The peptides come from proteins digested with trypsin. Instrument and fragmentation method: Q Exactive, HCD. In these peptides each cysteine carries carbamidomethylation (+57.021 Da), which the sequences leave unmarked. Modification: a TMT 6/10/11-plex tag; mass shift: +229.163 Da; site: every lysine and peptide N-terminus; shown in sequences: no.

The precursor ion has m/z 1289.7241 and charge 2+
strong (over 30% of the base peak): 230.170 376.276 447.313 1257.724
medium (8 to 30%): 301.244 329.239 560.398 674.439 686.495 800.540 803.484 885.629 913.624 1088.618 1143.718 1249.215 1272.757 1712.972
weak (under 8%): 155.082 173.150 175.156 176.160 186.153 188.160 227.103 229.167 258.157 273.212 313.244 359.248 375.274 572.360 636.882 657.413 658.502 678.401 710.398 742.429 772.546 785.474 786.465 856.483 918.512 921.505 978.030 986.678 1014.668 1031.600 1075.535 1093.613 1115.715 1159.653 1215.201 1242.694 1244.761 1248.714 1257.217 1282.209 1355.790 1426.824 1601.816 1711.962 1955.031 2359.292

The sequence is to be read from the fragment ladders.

Neutral precursor mass: 2577.434 Da, from m/z 1289.7241 at charge 2+.

Reading the y ions from the C-terminus, with water plus a proton (19.018) as the start:
y1 376.276: +357.258 = K(+229.16)
y2 447.313: +71.037 = A
y3 560.398: +113.085 = L/I
y4 674.439: +114.041 = N
y5 803.484: +129.045 = E
y6 918.512: +115.028 = D
y7 1031.600: +113.088 = L/I
y8 1088.618: +57.018 = G
y9 1159.653: +71.035 = A
What remains between the final y ion and the whole peptide (MH+)? 1418.79 = residues not identified by this step

b series (read from the N-terminus; start 1.007, a proton):
b1 329.239: +328.232 = V with the terminal +229.16
b2 686.495: +357.256 = K(+229.16)
b3 800.540: +114.045 = N
b4 913.624: +113.084 = L/I
b5 1014.668: +101.044 = T
b6 1143.718: +129.050 = E
b7 1272.757: +129.039 = E

Between the cleavages of b 1272.757 and y 1159.653, by the precursor mass: 147.04 = M(+15.99)

The match is VKNLTEEM[Oxidation]AGLDENIAK (calculated mass 2577.429 Da). Caveat: nothing in these steps tells L from I.

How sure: high
Ion assignments:
230.170	tag ion
376.276	y(1)
447.313	y(2)
1257.724	parent-CH4SO++
803.484	y(5)
800.540	b(3)
674.439	y(4)
913.624	b(4)
686.495	b(2)
560.398	y(3)
885.629	a(4)
301.244	a(1)
1143.718	b(6)
1272.757	b(7)
329.239	b(1)
1712.972	b(12)-CH4SO isotope
1088.618	y(8)
1014.668	b(5)
785.474	y(5)-H2O
918.512	y(6)
1159.653	y(9)
1711.962	b(12)-CH4SO
1355.790	b(8)-CH4SO
1242.694	y(10)-CH4SO
1115.715	a(6)
657.413	y(4)-NH3
1426.824	b(9)-CH4SO
658.502	a(2)
772.546	a(3)
1244.761	a(7)
1601.816	y(13)-CH4SO
986.678	a(5)
710.398	b(8)++
359.248	y(1)-NH3
1031.600	y(7)